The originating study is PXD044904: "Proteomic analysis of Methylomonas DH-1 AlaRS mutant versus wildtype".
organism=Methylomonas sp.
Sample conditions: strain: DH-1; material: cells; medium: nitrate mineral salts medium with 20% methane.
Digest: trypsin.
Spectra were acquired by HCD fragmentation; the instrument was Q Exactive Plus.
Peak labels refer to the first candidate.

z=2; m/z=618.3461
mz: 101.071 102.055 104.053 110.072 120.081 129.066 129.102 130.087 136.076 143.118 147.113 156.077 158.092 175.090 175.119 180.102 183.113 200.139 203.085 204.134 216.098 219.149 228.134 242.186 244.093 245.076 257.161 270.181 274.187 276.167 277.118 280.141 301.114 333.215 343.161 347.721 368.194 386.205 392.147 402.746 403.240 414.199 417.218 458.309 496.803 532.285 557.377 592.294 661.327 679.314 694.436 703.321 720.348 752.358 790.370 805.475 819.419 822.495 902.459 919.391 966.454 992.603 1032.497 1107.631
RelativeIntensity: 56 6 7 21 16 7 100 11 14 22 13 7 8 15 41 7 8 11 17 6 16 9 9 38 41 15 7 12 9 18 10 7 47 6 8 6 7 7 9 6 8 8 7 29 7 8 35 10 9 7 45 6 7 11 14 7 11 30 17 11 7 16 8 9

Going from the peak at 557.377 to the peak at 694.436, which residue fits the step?
Spacing 137.059 -> histidine (H), residue mass 137.059.

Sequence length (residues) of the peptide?
The peptide is 11 residues long.

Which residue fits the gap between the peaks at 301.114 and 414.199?
Measured gap 113.085 versus residue mass 113.084: a match to leucine or isoleucine (L/I).

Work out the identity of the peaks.
175.119 y1 +R, 274.187 y2 +V, 458.309 y4 +AI, 557.377 y5 +V, 694.436 y6 +H, 347.721 y6^2+, 822.495 y7 +Q, 992.603 y9 +GL, 496.803 y9^2+, 1107.631 y10 +D, 129.066 b1 +(cam)-A, 244.093 b2 +D, 301.114 b3 +G, 414.199 b4 +L, 679.314 b6 +QH, 158.092 y1-NH3, 257.161 y2-NH3, 805.475 y7-NH3, 403.240 y7-NH3^2+, 101.071 a1, 216.098 a2, 386.205 a4, 110.072 imm H

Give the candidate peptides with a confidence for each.
(cam)-ADGLQHVAIVR
Posterior probability: 90%

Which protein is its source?
2-oxoglutarate dehydrogenase E1 component (sucA, A0A177N2R2, Methylomonas koyamae), residues 838 to 848.

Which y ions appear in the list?
y1, y2, y4, y5, y6, y7, y9 and y10.

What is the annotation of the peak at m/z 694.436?
The annotation at m/z 694.436 is y6, which stands for the last 6 residues (HVAIVR), charge 1+.